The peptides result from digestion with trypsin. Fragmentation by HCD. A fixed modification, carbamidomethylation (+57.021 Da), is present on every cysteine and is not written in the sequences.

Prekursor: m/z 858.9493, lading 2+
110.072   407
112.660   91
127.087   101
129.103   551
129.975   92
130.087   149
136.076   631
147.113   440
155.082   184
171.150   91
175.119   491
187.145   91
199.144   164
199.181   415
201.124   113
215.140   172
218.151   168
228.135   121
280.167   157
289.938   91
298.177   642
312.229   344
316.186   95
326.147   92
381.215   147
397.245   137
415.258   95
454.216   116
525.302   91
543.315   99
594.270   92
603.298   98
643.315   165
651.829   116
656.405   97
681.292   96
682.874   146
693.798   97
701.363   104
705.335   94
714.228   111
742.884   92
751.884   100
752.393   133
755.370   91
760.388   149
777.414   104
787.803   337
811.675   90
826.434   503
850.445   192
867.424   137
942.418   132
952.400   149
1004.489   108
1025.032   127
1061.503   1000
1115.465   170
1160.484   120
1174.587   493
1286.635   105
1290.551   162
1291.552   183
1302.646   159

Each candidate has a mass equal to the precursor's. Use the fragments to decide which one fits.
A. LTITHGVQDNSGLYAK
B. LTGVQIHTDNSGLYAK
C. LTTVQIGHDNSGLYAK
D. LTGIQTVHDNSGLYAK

C, that is, LTTVQIGHDNSGLYAK. The b and y ions that match come to 7 for A, 7 for B, 17 for C and 8 for D.

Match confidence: 0.99
Peak identities:
imm. H 110.072
y1-H2O 129.103
y1-NH3 130.087
imm. Y 136.076
y1 147.113
a2 187.145
y2-NH3 201.124
b2 215.140
y2 218.151
int VQ 228.135
b3-H2O 298.177
b3 316.186
y3 381.215
b4-H2O 397.245
b4 415.258
b5-H2O 525.302
b5 543.315
b12-H2O 2+ 603.298
y12-NH3 2+ 643.315
y12 2+ 651.829
b6 656.405
y13 2+ 701.363
y14-H2O 2+ 742.884
y14 2+ 751.884
y7 752.393
precursor-NH3 2+ 850.445
y8 867.424
y9 1004.489
y10 1061.503
y11 1174.587
y12 1302.646